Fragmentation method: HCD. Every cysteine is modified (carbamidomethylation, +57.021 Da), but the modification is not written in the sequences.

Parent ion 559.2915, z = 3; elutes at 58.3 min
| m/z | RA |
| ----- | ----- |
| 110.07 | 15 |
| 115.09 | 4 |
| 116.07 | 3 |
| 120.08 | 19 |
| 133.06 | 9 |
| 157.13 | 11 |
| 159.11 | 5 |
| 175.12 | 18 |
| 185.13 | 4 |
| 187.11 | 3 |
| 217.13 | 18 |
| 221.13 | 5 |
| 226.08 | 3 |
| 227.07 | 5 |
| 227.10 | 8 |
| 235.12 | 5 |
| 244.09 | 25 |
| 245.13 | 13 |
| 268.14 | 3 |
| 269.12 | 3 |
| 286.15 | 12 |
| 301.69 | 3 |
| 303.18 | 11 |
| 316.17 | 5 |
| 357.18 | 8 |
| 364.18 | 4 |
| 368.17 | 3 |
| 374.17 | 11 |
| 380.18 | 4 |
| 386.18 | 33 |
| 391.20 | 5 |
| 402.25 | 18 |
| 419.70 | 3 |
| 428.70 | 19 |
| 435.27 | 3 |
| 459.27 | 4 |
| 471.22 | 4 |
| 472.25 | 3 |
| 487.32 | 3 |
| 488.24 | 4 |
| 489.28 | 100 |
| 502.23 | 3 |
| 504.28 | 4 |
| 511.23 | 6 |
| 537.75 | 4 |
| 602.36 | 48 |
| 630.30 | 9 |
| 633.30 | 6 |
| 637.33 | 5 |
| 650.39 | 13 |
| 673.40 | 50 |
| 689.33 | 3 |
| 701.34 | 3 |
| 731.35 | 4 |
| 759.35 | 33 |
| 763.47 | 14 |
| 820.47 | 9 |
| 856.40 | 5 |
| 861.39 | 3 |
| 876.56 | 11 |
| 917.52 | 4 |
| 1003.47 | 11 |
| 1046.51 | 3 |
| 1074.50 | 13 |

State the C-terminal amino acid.
Arginine, i.e. R.

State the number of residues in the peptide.
Residue count: 14.

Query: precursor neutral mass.
1674.853 Da = 3 × (m/z − 1.00728).

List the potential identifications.
#1 TFHPFEPFAISVQR, 99%

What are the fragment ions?
110.07 H immonium; 120.08 F immonium; 157.13 internal AI-CO; 159.11 internal SV-CO; 175.12 y1; 185.13 internal AI; 187.11 internal SV; 217.13 internal PF-CO; 221.13 a2; 227.10 internal EP; 235.12 internal HP; 245.13 internal PF; 286.15 y2-NH3; 301.69 y5 2+; 303.18 y2; 316.17 internal PFA; 368.17 b3-H2O; 374.17 internal PFE; 380.18 b6 2+; 386.18 b3; 402.25 y3; 419.70 b7-H2O 2+; 428.70 b7 2+; 472.25 y4-NH3; 489.28 y4; 502.23 b8 2+; 511.23 internal HPFE; 537.75 b9 2+; 602.36 y5; 630.30 b5; 637.33 y11-NH3 2+; 673.40 y6; 689.33 internal PFEPFA; 731.35 a6; 759.35 b6; 820.47 y7; 856.40 b7; 917.52 y8; 1003.47 b8; 1046.51 a9; 1074.50 b9

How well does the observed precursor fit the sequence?
The theoretical m/z is 559.2912, which gives an error of +0.5 ppm.

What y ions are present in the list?
y1, y2, y3, y4, y5, y6, y7 and y8.